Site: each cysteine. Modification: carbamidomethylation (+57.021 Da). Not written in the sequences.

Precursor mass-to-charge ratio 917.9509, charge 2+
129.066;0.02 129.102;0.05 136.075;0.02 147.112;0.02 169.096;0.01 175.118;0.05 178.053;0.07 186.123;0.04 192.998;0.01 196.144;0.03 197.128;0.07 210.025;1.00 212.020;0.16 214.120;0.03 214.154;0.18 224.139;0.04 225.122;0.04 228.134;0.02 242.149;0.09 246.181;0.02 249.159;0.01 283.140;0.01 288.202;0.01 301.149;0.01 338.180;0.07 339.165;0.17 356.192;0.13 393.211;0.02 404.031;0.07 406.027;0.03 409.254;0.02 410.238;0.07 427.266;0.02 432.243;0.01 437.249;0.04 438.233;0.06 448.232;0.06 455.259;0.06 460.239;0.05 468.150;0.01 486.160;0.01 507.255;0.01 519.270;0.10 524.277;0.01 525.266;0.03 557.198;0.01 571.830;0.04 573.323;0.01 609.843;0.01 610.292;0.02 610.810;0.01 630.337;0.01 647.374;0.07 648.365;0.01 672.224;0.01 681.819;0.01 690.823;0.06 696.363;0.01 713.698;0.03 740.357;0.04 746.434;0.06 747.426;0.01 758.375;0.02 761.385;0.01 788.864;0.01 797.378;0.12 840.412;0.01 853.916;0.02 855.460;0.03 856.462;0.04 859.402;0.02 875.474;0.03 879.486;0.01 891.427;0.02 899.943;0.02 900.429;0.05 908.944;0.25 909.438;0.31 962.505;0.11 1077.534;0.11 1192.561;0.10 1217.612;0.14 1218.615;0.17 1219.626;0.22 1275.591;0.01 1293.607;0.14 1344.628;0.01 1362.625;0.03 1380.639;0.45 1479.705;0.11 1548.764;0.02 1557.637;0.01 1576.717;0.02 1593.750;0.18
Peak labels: y1+ 175.12, y2+ 288.20, y3+ 448.23, y4+ 519.27, y6+ 746.43, y7+ 875.47, y8+ 962.51, y9+ 1077.53, y10+ 1192.56, y11+ 1293.61, y12+ 1380.64, y12++ 690.82, y13+ 1479.71, y13++ 740.36, y14+ 1593.75, y14++ 797.38, y15++ 853.92, b2+ 242.15, b3+ 356.19, b4+ 455.26, y5-NH3+ 630.34, y11-H2O+ 1275.59, y12-H2O+ 1362.63, y12-H2O++ 681.82, y14-NH3+ 1576.72, y14-NH3++ 788.86, b2-H2O+ 224.14, b2-NH3+ 225.12, b3-H2O+ 338.18, b3-NH3+ 339.17, b4-H2O+ 437.25, b4-NH3+ 438.23, b5-H2O+ 524.28, b5-NH3+ 525.27, a2+ 214.15, a4+ 427.27, prec-H2O++ 908.94, prec-NH3++ 909.44, NV-CO internal 186.12, NV internal 214.12, IN internal 228.13, NVS-H2O internal 283.14, NVS internal 301.15, y6+ M+1 747.43
Rank 1: QINVSTDDSEVKACLR
Confidence: firm
Modifications: only the fixed ones | Error: -1.0 ppm | Share of listed intensity explained: 55% | Cleavages seen: 14 of 15 | Protein: U4/U6 small nuclear ribonucleoprotein Prp4 (Prpf4, Q9DAW6) | Protein positions: 97-112 | Protein's organism: Mus musculus | Neutral mass: 1833.887 Da

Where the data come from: Sample organism: Mus musculus. Recorded for this sample: strain: E14TG2a embryonic stem cells; material: nuclear extract; genotype: 3xHA-E2F6 expressing; treatment: anti-HA immunoprecipitation. The experiment used Q Exactive Plus as its mass spectrometer.